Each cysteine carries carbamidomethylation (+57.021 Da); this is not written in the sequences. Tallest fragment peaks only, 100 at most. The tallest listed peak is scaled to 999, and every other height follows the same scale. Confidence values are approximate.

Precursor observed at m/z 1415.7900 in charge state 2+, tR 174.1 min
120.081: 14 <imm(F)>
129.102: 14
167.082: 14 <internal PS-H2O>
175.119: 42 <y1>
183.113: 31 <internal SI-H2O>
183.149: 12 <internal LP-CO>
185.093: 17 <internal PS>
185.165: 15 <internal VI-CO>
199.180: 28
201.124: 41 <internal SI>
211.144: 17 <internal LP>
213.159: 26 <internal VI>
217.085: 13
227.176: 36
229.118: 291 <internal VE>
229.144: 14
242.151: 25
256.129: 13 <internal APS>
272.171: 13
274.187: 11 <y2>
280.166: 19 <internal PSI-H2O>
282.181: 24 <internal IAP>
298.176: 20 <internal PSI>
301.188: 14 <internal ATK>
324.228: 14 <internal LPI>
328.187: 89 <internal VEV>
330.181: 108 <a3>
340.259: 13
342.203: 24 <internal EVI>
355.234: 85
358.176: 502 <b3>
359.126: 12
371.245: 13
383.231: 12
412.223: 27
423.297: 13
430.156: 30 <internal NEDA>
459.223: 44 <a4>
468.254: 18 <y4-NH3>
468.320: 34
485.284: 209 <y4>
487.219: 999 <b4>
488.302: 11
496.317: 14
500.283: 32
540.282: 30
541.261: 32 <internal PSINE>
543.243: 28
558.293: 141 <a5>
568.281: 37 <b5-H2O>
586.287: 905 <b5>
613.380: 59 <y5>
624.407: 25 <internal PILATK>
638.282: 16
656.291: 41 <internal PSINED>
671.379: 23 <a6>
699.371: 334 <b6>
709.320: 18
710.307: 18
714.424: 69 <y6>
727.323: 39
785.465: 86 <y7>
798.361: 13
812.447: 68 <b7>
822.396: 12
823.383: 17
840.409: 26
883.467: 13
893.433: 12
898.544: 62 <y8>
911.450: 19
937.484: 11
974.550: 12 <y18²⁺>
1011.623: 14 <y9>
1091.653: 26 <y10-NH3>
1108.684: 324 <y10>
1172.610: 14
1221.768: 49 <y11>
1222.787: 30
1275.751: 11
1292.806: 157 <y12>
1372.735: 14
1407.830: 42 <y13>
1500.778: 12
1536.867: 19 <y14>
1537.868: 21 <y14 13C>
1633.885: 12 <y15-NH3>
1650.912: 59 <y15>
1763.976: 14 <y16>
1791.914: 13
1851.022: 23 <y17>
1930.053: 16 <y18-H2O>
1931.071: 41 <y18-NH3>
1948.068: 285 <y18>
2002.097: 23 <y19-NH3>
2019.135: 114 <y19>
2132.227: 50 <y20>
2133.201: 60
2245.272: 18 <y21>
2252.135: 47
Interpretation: [-17.0265]-QFVEVIIAPSINEDALPILATKPNVR
Probability correct: 0.99
Formula: C130H212N32O38
Theoretical neutral mass: 2829.5640 Da
Precursor mass error: +0.5 ppm
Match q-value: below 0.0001
Source protein: Bifunctional purine biosynthesis protein PurH (purH, B4EYT2)
Position in protein: 338-363
Order not shown by the fragments: Q1-V3, P23-N24
Likely also present: LLQLLPDTFYQQTVTEITLDEVPR/2 at m/z 1416.75, with b2 227.176, y2 272.171, b3 355.234, b4 468.320, y4 500.283, y10 1172.610, y12 1372.735, y15 1791.914

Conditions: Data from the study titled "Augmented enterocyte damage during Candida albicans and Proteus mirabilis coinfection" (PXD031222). Species in the dataset: Candida albicans and Proteus mirabilis HI4320. Recorded for this sample: strain: HI4320; medium: KBM cell culture medium; treatment: none (unconditioned medium); time: 5 h. Digestion: trypsin. Instrument used: Q Exactive HF.